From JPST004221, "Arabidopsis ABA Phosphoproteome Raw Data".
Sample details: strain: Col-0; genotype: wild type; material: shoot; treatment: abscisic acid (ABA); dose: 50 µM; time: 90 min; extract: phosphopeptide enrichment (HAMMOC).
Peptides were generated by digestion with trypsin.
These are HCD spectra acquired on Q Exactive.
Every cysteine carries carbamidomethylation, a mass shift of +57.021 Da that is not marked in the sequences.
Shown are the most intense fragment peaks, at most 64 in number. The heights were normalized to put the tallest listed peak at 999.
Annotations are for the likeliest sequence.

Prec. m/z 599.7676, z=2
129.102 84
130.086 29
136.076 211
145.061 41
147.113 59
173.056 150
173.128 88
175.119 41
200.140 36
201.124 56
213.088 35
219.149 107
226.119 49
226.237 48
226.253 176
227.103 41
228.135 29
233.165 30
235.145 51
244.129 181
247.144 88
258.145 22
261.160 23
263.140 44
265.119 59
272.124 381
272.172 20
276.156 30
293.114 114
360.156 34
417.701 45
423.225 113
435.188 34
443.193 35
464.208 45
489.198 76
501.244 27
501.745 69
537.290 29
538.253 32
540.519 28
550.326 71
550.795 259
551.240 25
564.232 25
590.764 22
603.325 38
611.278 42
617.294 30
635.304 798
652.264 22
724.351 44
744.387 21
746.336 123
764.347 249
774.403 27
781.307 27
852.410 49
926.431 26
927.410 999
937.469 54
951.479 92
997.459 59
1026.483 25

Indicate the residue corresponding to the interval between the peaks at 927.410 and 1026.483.
The difference is 99.073, which corresponds to valine (V), residue mass 99.068.

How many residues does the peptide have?
It has 10 residues.

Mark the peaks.
129.102 = y1-H2O; 130.086 = y1-NH3; 136.076 = imm(Y); 145.061 = a2; 147.113 = y1; 173.056 = b2; 213.088 = int. PD; 227.103 = int. EP; 235.145 = int. VY-CO; 244.129 = a3; 258.145 = y2-H2O; 263.140 = int. VY; 265.119 = int. YE-CO; 272.124 = b3; 276.156 = y2; 293.114 = int. YE; 360.156 = int. PDF; 423.225 = y3; 435.188 = b4; 464.208 = y7^2+; 489.198 = int. EPDF; 538.253 = y4; 564.232 = b5; 590.764 = p-H2O^2+; 617.294 = y5-H2O; 635.304 = y5; 746.336 = y6-H2O; 764.347 = y6; 927.410 = y7; 1026.483 = y8

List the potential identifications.
DGVYEPDFEK, probability 99%